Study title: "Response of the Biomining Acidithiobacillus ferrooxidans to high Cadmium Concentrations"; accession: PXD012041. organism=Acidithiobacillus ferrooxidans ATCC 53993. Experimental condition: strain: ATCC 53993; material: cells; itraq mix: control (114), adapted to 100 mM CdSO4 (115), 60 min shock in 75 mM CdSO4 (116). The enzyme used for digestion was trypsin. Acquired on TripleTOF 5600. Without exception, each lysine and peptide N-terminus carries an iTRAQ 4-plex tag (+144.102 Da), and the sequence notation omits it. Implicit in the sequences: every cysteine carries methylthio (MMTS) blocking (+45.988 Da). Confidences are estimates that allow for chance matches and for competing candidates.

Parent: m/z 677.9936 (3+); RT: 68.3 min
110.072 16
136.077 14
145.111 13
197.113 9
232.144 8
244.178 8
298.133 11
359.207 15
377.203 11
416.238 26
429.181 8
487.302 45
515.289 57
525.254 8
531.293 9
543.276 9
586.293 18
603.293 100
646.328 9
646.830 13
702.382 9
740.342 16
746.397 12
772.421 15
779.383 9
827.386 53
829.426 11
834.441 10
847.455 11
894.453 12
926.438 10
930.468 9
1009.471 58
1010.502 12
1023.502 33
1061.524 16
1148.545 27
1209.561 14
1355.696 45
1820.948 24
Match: VDGVYTDDPVSHPEAMR 99%
Modified residues: only the fixed ones; Monoisotopic mass: 2030.9489 Da; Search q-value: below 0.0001; Organism: Acidithiobacillus ferrooxidans
Fragment annotation: 603.293 (y5), 1009.471 (b8), 515.289 (b4), 827.386 (y7), 487.302 (a4), 1023.502 (y9), 740.342 (y6), 110.072 (immonium H), 359.207 (b2), 136.077 (immonium Y), 145.111 (cleaved tag), 377.203 (y3), 926.438 (y8), 244.178 (b1), 429.181 (internal PEAM)